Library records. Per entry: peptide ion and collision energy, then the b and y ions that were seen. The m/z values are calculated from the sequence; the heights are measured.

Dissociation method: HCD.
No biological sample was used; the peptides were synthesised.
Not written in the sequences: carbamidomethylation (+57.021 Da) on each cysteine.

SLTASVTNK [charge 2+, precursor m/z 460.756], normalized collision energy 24
147.113 2 y(1)
201.123 38 b(2)
261.156 3 y(2)
302.171 9 b(3)
360.698 11 y(7)(2+)
362.203 5 y(3)
417.240 2 y(8)(2+)
461.272 20 y(4)
548.304 23 y(5)
619.341 26 y(6)
720.389 100 y(7)

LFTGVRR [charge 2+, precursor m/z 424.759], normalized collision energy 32
175.119 100 y(1)
244.159 6 y(4)(2+)
261.160 30 b(2)
294.682 26 y(5)(2+)
362.207 3 b(3)
368.217 76 y(6)(2+)
419.229 2 b(4)
430.288 3 y(3)
487.310 22 y(4)
518.297 2 b(5)
588.358 63 y(5)
674.398 15 b(6)
735.426 32 y(6)

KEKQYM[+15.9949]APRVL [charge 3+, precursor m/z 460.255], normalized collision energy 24
132.102 15 y(1)
242.666 10 y(4)(2+)
258.145 7 b(2)
351.702 5 y(6)(2+)
412.702 11 b(6)(2+)
448.221 15 b(7)(2+)
484.324 81 y(4)
555.361 52 y(5)
561.310 26 y(9)(2+)
625.832 100 y(10)(2+)
677.362 5 b(5)
702.397 13 y(6)
865.460 5 y(7)
993.519 6 y(8)

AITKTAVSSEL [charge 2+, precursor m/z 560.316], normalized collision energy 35
132.102 100 y(1)
185.128 55 b(2)
261.145 12 y(2)
286.176 33 b(3)
348.177 6 y(3)
435.209 6 y(4)
515.319 15 b(5)
586.356 37 b(6)
685.424 47 b(7)
772.456 16 b(8)
834.457 7 y(8)
859.488 18 b(9)
935.504 37 y(9)
988.531 19 b(10)

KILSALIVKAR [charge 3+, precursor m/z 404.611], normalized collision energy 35
175.119 31 y(1)
237.163 6 y(4)(2+)
242.186 5 b(2)
246.156 16 y(2)
293.705 8 y(5)(2+)
350.247 8 y(6)(2+)
355.270 1 b(3)
374.251 54 y(3)
385.766 6 y(7)(2+)
429.282 13 y(8)(2+)
442.302 3 b(4)
473.319 100 y(4)
485.824 12 y(9)(2+)
513.340 15 b(5)
542.366 2 y(10)(2+)
586.404 56 y(5)
626.424 18 b(6)
699.488 18 y(6)
739.508 3 b(7)
770.525 15 y(7)
857.557 34 y(8)
970.641 4 y(9)

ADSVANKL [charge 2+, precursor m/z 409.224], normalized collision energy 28
132.102 10 y(1)
187.071 58 b(2)
260.197 30 y(2)
272.676 2 y(5)(2+)
274.103 20 b(3)
316.192 2 y(6)(2+)
373.172 2 b(4)
374.240 19 y(3)
444.209 2 b(5)
445.277 100 y(4)
544.345 24 y(5)
631.377 58 y(6)
686.347 2 b(7)
746.404 23 y(7)

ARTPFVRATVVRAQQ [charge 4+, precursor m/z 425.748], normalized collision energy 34
147.076 79 y(1)
165.100 4 b(3)(2+)
228.146 36 b(2)
276.833 4 b(7)(3+)
329.193 61 b(3)
414.746 31 b(7)(2+)
426.246 7 b(4)
450.264 15 b(8)(2+)
452.274 100 b(12)(3+)
475.953 21 b(13)(3+)
500.788 85 b(9)(2+)
502.273 38 y(4)
518.639 100 b(14)(3+)
550.322 57 b(10)(2+)
564.336 26 y(10)(2+)
573.314 33 b(5)
599.856 26 b(11)(2+)
601.342 16 y(5)
637.870 6 y(11)(2+)
672.383 15 b(6)
686.396 6 y(12)(2+)
713.425 9 b(13)(2+)

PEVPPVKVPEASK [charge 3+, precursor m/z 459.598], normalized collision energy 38
147.113 18 y(1)
227.103 95 b(2)
234.145 22 y(2)
266.142 10 y(5)(2+)
305.182 37 y(3)
326.171 29 b(3)
423.224 28 b(4)
434.225 11 y(4)
477.785 11 y(9)(2+)
520.277 15 b(5)
526.311 24 y(10)(2+)
531.277 100 y(5)
619.345 15 b(6)
630.346 20 y(6)
747.440 4 b(7)
758.441 15 y(7)
857.509 6 y(8)
954.562 10 y(9)
1051.615 2 y(10)

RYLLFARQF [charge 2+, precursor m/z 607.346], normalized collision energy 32
166.086 19 y(1)
294.145 12 y(2)
320.172 5 b(2)
347.208 3 b(5)(2+)
433.256 8 b(3)
450.246 5 y(3)
460.777 100 b(7)(2+)
521.283 12 y(4)
524.806 37 b(8)(2+)
546.340 42 b(4)
668.352 21 y(5)
693.408 49 b(5)
764.445 45 b(6)
781.436 33 y(6)
894.520 40 y(7)
920.547 5 b(7)
1057.583 67 y(8)

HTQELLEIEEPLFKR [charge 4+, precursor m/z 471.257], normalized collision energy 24
175.119 5 y(1)
239.114 5 b(2)
248.611 5 b(4)(2+)
303.214 3 y(2)
305.153 9 b(5)(2+)
330.713 18 y(5)(2+)
344.534 8 y(8)(3+)
361.695 4 b(6)(2+)
367.172 6 b(3)
395.235 7 y(6)(2+)
425.243 8 y(10)(3+)
450.282 6 y(3)
459.756 26 y(7)(2+)
496.215 82 b(4)
516.298 65 y(8)(2+)
580.819 91 y(9)(2+)
582.321 3 y(14)(3+)
609.299 100 b(5)
637.361 47 y(10)(2+)
660.419 39 y(5)
722.383 20 b(6)
789.462 15 y(6)
851.426 12 b(7)
918.504 21 y(7)
1031.588 5 y(8)

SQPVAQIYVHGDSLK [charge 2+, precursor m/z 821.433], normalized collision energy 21
147.113 3 y(1)
216.098 15 b(2)
313.151 1 b(3)
347.229 3 y(3)
412.219 5 b(4)
483.256 4 b(5)
519.277 4 y(5)
611.315 2 b(6)
615.828 2 y(11)(2+)
656.336 5 y(6)
713.888 100 y(13)(2+)
724.399 3 b(7)
755.405 3 y(7)
777.917 2 y(14)(2+)
887.462 2 b(8)
918.468 10 y(8)
1031.552 5 y(9)
1123.589 2 b(10)
1159.611 5 y(10)
1230.648 8 y(11)
1329.716 2 y(12)
1426.769 13 y(13)

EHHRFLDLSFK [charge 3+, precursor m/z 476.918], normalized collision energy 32
147.113 100 y(1)
267.109 54 b(2)
294.181 33 y(2)
381.213 22 y(3)
410.714 7 b(6)(2+)
435.242 15 y(7)(2+)
468.228 28 b(7)(2+)
494.297 30 y(4)
513.293 22 y(8)(2+)
524.770 7 b(8)(2+)
560.269 9 b(4)
568.286 13 b(9)(2+)
581.822 83 y(9)(2+)
609.324 20 y(5)
650.352 20 y(10)(2+)
869.477 22 y(7)
935.448 9 b(7)

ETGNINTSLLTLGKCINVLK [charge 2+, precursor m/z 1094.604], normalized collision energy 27
147.113 14 y(1)
260.197 41 y(2)
402.162 17 b(4)
473.308 48 y(4)
515.246 21 b(5)
629.289 17 b(6)
746.423 21 y(6)
837.485 59 y(15)(2+)
894.027 14 y(16)(2+)
930.453 17 b(9)
931.539 100 y(8)
951.048 17 y(17)(2+)
965.009 41 b(18)(2+)
979.559 21 y(18)(2+)
1030.083 41 y(19)(2+)
1044.623 59 y(9)
1145.671 100 y(10)
1258.755 93 y(11)
1371.839 38 y(12)
1458.871 76 y(13)
1559.919 21 y(14)
1673.962 52 y(15)